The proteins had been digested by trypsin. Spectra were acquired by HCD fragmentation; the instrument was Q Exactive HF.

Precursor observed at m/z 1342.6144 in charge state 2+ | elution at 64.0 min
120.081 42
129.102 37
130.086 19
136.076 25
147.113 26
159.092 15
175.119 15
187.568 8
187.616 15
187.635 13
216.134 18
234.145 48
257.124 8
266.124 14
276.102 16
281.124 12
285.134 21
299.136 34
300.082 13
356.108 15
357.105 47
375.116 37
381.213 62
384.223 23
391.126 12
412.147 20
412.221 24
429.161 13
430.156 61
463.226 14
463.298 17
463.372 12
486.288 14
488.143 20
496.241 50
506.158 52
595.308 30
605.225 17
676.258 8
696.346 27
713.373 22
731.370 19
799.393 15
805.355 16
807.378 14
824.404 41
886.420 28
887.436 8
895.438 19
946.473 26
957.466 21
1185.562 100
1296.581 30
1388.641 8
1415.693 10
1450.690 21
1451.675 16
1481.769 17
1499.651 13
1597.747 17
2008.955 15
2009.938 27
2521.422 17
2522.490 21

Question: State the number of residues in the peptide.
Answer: Peptide length = 25 residues.

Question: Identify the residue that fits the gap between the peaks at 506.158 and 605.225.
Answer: With a residue mass of 99.068, valine (V) matches the gap of 99.067.

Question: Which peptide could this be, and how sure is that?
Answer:
* DDSGMVAPSNIFHQPMASGFVDFSK: 0.99

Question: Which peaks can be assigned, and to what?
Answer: 120.081 -> immonium F, 129.102 -> y_1-18, 130.086 -> y_1-17, 147.113 -> y_1, 216.134 -> y_2-18, 234.145 -> y_2, 266.124 -> internal HQ, 276.102 -> internal SGM, 281.124 -> internal PSN-18, 285.134 -> internal FH, 299.136 -> internal PSN, 300.082 -> b_3-18, 357.105 -> b_4-18, 375.116 -> b_4, 381.213 -> y_3, 391.126 -> internal DSGM, 412.221 -> internal PSNI, 488.143 -> b_5-18, 496.241 -> y_4, 506.158 -> b_5, 595.308 -> y_5, 605.225 -> b_6, 676.258 -> b_7, 696.346 -> internal PSNIFH, 799.393 -> y_7, 886.420 -> y_8, 957.466 -> y_9, 1185.562 -> y_11, 1296.581 -> y_12-17, 1450.690 -> y_13, 1499.651 -> b_14, 1597.747 -> y_14, 2008.955 -> y_18

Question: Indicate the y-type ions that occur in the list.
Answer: y1, y2, y3, y4, y5, y7, y8, y9, y11, y13, y14 and y18.

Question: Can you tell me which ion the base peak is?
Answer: It is y_11 at m/z 1185.562: the last 11 residues (PMASGFVDFSK), charge 1+.

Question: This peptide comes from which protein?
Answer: Ankyrin repeat and KH domain-containing protein 1 (ANKHD1, Q8IWZ3), residues 2444 to 2468.